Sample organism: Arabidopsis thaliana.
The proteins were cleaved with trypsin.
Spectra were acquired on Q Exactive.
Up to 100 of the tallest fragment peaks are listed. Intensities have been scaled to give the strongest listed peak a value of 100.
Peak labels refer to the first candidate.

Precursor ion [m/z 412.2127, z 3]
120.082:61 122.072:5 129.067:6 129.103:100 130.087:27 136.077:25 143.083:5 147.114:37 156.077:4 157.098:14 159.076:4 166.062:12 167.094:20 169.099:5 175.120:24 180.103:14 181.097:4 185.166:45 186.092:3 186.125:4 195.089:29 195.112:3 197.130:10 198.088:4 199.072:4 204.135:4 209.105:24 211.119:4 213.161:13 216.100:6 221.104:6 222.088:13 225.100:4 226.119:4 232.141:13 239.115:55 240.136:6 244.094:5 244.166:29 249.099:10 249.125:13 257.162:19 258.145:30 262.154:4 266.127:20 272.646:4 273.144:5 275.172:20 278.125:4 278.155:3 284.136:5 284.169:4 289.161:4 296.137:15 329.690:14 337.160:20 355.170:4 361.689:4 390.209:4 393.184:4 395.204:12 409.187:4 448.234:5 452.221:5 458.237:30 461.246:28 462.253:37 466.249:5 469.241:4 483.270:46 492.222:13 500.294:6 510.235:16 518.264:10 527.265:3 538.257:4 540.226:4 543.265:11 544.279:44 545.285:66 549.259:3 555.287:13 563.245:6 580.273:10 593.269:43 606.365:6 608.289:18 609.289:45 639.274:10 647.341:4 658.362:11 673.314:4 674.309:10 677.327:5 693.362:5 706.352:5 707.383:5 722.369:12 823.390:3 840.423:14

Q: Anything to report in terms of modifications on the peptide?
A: Yes, as follows: formylation on T6.

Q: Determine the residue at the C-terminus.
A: It is lysine (K).

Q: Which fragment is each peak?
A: 129.103: y1-H2O | 130.087: y1-NH3 | 147.114: y1 | 211.119: a2 | 221.104: b2-H2O | 239.115: b2 | 257.162: y2-H2O | 258.145: y2-NH3 | 275.172: y2 | 278.125: b3-H2O | 296.137: b3 | 395.204: b4 | 409.187: int HGVD | 461.246: y8-H2O(2+) | 466.249: y4-NH3 | 483.270: y4 | 492.222: b5-H2O | 510.235: b5 | 639.274: b6 | 707.383: y6-H2O | 823.390: b8 | 840.423: y7

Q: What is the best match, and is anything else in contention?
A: {"THGVDT[Formyl]LAHQK": "strong, 90%"}

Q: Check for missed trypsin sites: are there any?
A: No.

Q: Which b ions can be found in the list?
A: b2, b3, b4, b5, b6 and b8.

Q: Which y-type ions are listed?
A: y1, y2, y4 and y7.